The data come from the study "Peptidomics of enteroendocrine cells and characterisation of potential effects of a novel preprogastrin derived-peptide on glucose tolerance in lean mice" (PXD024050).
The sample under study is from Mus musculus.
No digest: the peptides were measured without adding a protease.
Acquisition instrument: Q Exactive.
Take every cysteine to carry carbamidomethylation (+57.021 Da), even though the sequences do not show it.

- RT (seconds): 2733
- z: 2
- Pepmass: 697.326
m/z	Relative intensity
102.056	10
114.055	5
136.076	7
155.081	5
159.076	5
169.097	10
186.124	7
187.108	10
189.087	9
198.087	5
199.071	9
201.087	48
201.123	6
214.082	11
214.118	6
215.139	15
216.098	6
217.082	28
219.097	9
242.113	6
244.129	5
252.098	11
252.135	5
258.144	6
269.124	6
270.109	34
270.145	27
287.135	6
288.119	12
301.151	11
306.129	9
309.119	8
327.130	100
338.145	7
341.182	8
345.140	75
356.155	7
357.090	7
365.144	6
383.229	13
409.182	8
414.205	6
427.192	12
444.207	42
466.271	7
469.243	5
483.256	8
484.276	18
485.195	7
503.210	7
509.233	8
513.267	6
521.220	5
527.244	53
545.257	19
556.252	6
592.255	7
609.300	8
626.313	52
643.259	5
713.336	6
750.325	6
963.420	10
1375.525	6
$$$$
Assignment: [Acetyl]-ASSGVTVSAAGSASEA, probability 99%
Chemical formula: C55H92N16O26; Calculated mass: 1392.6369 Da; Share of listed intensity explained: 66%; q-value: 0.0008; Taxon: Mus musculus; Residues the ladder does not order: S8-A9, G11-A13, E15-A16
Ions assigned:
| m/z | ion |
|---|---|
| 219.097 | y_2 |
| 306.129 | y_3 |
| 521.220 | y_6 |
| 592.255 | y_7 |
| 750.325 | y_9 |
| 114.055 | b_1 |
| 201.087 | b_2 |
| 288.119 | b_3 |
| 345.140 | b_4 |
| 444.207 | b_5 |
| 545.257 | b_6 |
| 503.210 | y_6-H2O |
| 270.109 | b_3-H2O |
| 327.130 | b_4-H2O |
| 527.244 | b_6-H2O |
| 626.313 | b_7-H2O |
| 159.076 | internal-SA |
| 169.097 | internal-VS-H2O |
| 187.108 | internal-VS |
| 189.087 | internal-SE-CO |
| 198.087 | internal-AGS-H2O |
| 199.071 | internal-SE-H2O |
| 201.123 | internal-VT |
| 216.098 | internal-AGS |
| 217.082 | internal-SE |
| 244.129 | internal-SGV |
| 258.144 | internal-GVT |
| 287.135 | internal-SAAG |
| 102.056 | Imm-E |